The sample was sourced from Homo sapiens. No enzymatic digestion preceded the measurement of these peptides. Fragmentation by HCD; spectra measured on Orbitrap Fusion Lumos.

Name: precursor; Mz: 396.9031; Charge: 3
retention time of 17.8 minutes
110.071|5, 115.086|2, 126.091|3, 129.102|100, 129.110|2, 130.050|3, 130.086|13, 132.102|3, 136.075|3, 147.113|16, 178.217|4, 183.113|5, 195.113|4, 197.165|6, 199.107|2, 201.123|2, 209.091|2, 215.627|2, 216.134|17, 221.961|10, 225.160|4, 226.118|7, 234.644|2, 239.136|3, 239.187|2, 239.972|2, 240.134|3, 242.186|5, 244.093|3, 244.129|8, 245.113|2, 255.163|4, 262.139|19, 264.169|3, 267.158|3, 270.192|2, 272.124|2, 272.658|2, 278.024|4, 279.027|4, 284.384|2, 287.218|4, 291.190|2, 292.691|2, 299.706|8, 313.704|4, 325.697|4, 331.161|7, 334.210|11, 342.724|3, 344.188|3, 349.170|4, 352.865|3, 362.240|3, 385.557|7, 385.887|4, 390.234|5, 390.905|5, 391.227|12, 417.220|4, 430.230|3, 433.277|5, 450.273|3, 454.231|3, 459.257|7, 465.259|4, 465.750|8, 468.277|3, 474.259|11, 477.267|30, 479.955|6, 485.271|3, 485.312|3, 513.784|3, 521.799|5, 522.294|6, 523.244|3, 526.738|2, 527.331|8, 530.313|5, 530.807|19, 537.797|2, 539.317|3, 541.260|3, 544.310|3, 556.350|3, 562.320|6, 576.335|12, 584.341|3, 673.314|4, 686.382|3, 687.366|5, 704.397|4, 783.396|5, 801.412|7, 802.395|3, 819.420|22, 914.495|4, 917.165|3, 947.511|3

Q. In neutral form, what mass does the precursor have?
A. 1187.687 Da, obtained as 3 × (m/z − 1.00728).

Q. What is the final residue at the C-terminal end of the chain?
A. K, lysine.

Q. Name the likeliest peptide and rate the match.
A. KLKDQVSKDK (99%)

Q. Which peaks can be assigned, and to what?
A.
y1	147.113
y2	262.139
y3	390.234
y4	477.267
y4++	239.136
y5	576.335
y6	704.397
y7	819.420
y8	947.511
y8++	474.259
y9++	530.807
b2	242.186
b4	485.312
b9++	521.799
y1-H2O	129.102
y1-NH3	130.086
y2-H2O	244.129
y2-NH3	245.113
y4-H2O	459.257
y6-H2O	686.382
y6-NH3	687.366
y6-NH3++	344.188
y7-H2O	801.412
y7-NH3	802.395
y8-H2O++	465.259
y8-NH3++	465.750
y9-NH3++	522.294
b2-NH3	225.160
b4-NH3	468.277
b4-NH3++	234.644
prec-H2O+++	390.905
prec-NH3+++	391.227
int. SK	216.134
int. DQ	244.093
int. SKD	331.161
int. VSKD	430.230
int. LKDQ	485.271

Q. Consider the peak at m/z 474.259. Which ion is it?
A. The peak at m/z 474.259 is y8++: the last 8 residues (KDQVSKDK), charge 2+.

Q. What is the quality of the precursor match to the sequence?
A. Referenced to the computed m/z of 396.9031, the error is +0.1 ppm.

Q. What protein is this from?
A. Transcriptional enhancer factor TEF-4 (TEAD2, Q15562), residues 118 to 127.

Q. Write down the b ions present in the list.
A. b2, b4 and b9.